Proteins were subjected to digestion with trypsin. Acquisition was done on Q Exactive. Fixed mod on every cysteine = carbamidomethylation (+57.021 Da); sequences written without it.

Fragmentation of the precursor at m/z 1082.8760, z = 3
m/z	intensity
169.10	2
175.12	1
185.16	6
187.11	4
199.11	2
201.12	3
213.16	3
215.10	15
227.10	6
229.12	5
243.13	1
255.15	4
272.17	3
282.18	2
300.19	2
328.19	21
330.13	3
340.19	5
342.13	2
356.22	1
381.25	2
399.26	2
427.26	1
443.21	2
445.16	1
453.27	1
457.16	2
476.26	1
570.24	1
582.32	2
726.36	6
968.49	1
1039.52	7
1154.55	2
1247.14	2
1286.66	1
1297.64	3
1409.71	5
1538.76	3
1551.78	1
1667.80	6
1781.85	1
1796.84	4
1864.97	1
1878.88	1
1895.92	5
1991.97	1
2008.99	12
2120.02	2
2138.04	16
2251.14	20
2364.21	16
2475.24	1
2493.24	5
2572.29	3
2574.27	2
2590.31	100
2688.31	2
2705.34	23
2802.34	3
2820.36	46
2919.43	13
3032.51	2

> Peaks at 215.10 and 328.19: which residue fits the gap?
The gap amounts to 113.09; the matching residue is leucine or isoleucine (L/I) at residue mass 113.08.

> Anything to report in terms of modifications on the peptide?
No, none to report.

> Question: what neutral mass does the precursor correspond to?
That works out to 3245.606 Da: (m/z − 1.00728) × 3.

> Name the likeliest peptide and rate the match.
#1 VDLVDDPELIELVEEEVRDALESYGFPR (firm, 99%)

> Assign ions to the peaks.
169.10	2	n/a
175.12	1	y1
185.16	6	internal-LV-CO
187.11	4	a2
199.11	2	internal-PE-CO
201.12	3	internal-DL-CO
213.16	3	internal-LV
215.10	15	b2
227.10	6	internal-PE
229.12	5	internal-DL
243.13	1	internal-EL
255.15	4	y2-NH3
272.17	3	y2
282.18	2	n/a
300.19	2	a3
328.19	21	b3
330.13	3	internal-VDD
340.19	5	internal-PEL
342.13	2	internal-DPE
356.22	1	internal-ELI
381.25	2	n/a
399.26	2	a4
427.26	1	b4
443.21	2	internal-DLVD
445.16	1	n/a
453.27	1	internal-PELI
457.16	2	internal-DDPE
476.26	1	y4
570.24	1	n/a
582.32	2	internal-PELIE
726.36	6	y6
968.49	1	y8
1039.52	7	y9
1154.55	2	y10
1247.14	2	y21++
1286.66	1	n/a
1297.64	3	n/a
1409.71	5	y12
1538.76	3	y13
1551.78	1	n/a
1667.80	6	y14
1781.85	1	n/a
1796.84	4	y15
1864.97	1	n/a
1878.88	1	y16-NH3
1895.92	5	y16
1991.97	1	y17-NH3
2008.99	12	y17
2120.02	2	y18-H2O
2138.04	16	y18
2251.14	20	y19
2364.21	16	y20
2475.24	1	y21-H2O
2493.24	5	y21
2572.29	3	y22-H2O
2574.27	2	n/a
2590.31	100	y22
2688.31	2	y23-NH3
2705.34	23	y23
2802.34	3	y24-H2O
2820.36	46	y24
2919.43	13	y25
3032.51	2	y26

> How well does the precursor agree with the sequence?
Error +2.5 ppm vs. calculated m/z 1082.8733.

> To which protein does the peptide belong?
Elongation factor Tu (tufA, A0A0B7GXP9, Treponema phagedenis), residues 138 to 165.

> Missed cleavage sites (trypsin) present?
The sequence shows 1: after R18.